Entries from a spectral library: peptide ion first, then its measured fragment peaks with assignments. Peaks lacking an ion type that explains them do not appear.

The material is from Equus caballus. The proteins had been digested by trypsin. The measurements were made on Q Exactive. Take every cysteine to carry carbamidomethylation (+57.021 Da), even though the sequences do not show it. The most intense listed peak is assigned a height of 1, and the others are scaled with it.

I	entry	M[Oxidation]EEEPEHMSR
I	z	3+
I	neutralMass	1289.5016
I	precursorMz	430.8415
- 393.191   1.000 y3
- 175.119   0.653 y1
- 262.151   0.591 y2
- 530.250   0.545 y4
- 756.347   0.490 y6
- 471.172   0.179 b4-CH4SO
- 158.093   0.179 y1-NH3
- 659.292   0.170 y5
- 213.087   0.168 b2-CH4SO
END
Estimated confidence: high, 99%

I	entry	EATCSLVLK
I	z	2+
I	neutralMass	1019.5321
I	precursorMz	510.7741
- 147.113   1.000 y1
- 130.086   0.788 y1-NH3
- 260.197   0.621 y2
- 173.092   0.564 a2
- 559.383   0.400 y5
- 183.077   0.332 b2-H2O
- 133.043   0.293 immonium C(cam)
- 361.154   0.266 internal CSL
- 284.125   0.255 b3-H2O
- 300.191   0.254 internal SLV
- 359.265   0.249 y3
- 719.413   0.230 y6
- 343.143   0.140 internal CSL-H2O
- 201.088   0.115 b2
- 460.223   0.106 internal CSLV
- 472.349   0.104 y4
- 349.118   0.102 internal TCS
- 820.457   0.102 y7
- 242.186   0.096 y2-H2O
- 462.202   0.092 internal TCSL
- 331.107   0.080 internal TCS-H2O
- 351.203   0.067 y6-H2O^2
- 413.276   0.067 internal SLVL
END
Estimated confidence: high, 99%

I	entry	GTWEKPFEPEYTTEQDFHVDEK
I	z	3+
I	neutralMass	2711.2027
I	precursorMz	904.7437
- 159.092   1.000 immonium W
- 136.076   0.680 immonium Y
- 227.103   0.459 internal EP
- 258.145   0.380 y2-H2O
- 327.146   0.316 b3-H2O
- 374.172   0.299 internal PFE
- 217.134   0.295 internal PF-CO
- 627.311   0.259 y5
- 276.156   0.256 y2
- 975.459   0.251 b8
- 391.183   0.245 y3
- 245.129   0.241 internal PF
- 316.129   0.230 internal WE
- 199.108   0.207 internal EP-CO
- 774.381   0.192 y6
- 1201.548   0.160 b10
- 502.267   0.156 internal EKPF
- 490.251   0.156 y4
- 1348.603   0.155 y11
- 147.113   0.154 y1
- 390.165   0.132 internal PEY
- 1247.555   0.132 y10
- 474.201   0.125 b4
- 889.404   0.119 y7
- 130.086   0.111 y1-NH3
- 265.118   0.104 internal YT
- 1000.438   0.102 y8-NH3
- 237.124   0.094 internal YT-CO
- 1146.508   0.090 y9
- 1017.464   0.089 y8
- 185.092   0.080 internal TT-H2O
- 456.188   0.079 b4-H2O
- 345.156   0.079 b3
- 288.135   0.078 internal TW
- 446.203   0.074 a4
- 499.229   0.074 internal DFHV
- 352.163   0.074 internal HVD
- 600.270   0.070 internal PFEPE
- 159.077   0.069 b2
- 285.135   0.068 internal FH
- 237.135   0.067 internal HV
- 131.082   0.066 a2
- 400.163   0.065 internal DFH
- 203.103   0.062 internal TT
- 1737.756   0.059 y14
- 1128.493   0.058 y9-H2O
- 1511.663   0.058 y12
- 209.140   0.054 internal HV-CO
- 247.108   0.035 internal YT-H2O
END
Estimated confidence: high, 99%